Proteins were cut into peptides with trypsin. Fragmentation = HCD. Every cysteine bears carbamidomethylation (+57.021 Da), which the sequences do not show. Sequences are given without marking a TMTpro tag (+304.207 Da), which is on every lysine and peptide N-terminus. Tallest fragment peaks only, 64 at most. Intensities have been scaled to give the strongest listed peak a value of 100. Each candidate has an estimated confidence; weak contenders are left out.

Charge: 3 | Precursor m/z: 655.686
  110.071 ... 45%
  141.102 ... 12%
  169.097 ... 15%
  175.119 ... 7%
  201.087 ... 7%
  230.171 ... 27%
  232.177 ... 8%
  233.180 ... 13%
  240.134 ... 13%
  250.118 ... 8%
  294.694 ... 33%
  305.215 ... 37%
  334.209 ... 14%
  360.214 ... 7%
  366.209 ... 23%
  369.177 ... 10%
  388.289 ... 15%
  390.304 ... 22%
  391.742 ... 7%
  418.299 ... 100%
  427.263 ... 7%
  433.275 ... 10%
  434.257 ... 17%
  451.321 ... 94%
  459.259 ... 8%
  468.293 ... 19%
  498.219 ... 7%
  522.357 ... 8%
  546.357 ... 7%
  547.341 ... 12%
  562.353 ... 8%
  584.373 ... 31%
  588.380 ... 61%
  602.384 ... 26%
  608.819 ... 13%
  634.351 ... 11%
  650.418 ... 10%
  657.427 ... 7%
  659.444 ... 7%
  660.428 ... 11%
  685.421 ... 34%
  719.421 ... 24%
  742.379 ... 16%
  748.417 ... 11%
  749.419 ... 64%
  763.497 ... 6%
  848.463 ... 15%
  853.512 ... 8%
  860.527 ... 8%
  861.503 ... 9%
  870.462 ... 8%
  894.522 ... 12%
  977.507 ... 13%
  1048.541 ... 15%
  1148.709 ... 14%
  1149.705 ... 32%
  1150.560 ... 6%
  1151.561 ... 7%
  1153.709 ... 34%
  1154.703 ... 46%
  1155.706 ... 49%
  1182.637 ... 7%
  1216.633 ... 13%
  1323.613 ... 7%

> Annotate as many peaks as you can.
110.071 [Imm-H], 141.102 [internal PA-28], 169.097 [internal PA], 201.087 [internal AE], 240.134 [internal PAA], 294.694 [y2^2], 305.215 [whole tag], 360.214 [y3^2], 369.177 [internal PAAE], 390.304 [a1], 418.299 [b1], 451.321 [y1], 498.219 [internal PAAEE], 584.373 [b3-18], 588.380 [y2], 602.384 [b3], 608.819 [y8^2], 634.351 [prec-64^3], 685.421 [b4-64], 719.421 [y3], 749.419 [b4], 848.463 [y4], 853.512 [b6-64], 977.507 [y5], 1048.541 [y6], 1182.637 [b9-64], 1216.633 [y8]

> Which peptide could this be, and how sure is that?
LPSM[Oxidation]PAAEEMHK
Certainty: high
Also possible: -